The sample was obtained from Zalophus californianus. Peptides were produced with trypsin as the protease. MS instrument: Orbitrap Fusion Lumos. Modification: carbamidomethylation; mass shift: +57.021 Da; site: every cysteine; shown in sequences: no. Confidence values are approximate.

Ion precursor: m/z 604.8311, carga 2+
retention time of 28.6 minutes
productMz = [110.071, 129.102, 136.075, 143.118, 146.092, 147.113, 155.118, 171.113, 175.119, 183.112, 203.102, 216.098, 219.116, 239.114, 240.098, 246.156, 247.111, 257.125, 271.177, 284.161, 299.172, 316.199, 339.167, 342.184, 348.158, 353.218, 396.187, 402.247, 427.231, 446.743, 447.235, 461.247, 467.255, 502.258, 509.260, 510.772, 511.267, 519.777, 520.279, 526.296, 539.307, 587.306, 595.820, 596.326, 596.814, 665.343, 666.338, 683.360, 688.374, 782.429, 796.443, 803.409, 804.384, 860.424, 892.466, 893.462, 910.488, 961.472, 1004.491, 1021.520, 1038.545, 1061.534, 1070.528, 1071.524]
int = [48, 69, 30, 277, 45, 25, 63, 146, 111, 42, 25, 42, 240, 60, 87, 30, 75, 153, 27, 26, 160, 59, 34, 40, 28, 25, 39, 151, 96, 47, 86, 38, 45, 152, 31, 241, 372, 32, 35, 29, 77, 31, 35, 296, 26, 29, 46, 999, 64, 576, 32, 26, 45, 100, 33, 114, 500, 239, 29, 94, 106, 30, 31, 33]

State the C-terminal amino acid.
Arginine [R].

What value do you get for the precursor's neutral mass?
Applying (m/z − 1.00728) × 2 yields 1207.648 Da.

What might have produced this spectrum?
GLQQVSGHGGLR, secure

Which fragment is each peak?
110.071: immonium H; 143.118: a2; 171.113: b2; 175.119: y1; 257.125: int. QQ; 271.177: a3; 299.172: b3; 342.184: y7^2; 402.247: y4; 427.231: b4; 446.743: y9-H2O^2; 447.235: y9-NH3^2; 509.260: b11-NH3^2; 510.772: y10-H2O^2; 511.267: y10-NH3^2; 519.777: y10^2; 520.279: y10^2 M+1; 526.296: b5; 539.307: y5; 595.820: precursor-H2O^2; 596.326: y6; 665.343: y7-H2O; 666.338: y7-NH3; 683.360: y7; 782.429: y8; 893.462: y9-NH3; 910.488: y9; 1021.520: y10-NH3; 1038.545: y10
Likely co-fragmented peptide: M[Oxidation]VTGDNINTAR, 2+, precursor 604.29. Ions: 246.156: y2; 247.111: b2; 348.158: b3; 461.247: y4; 688.374: y6; 860.424: y8; 961.472: y9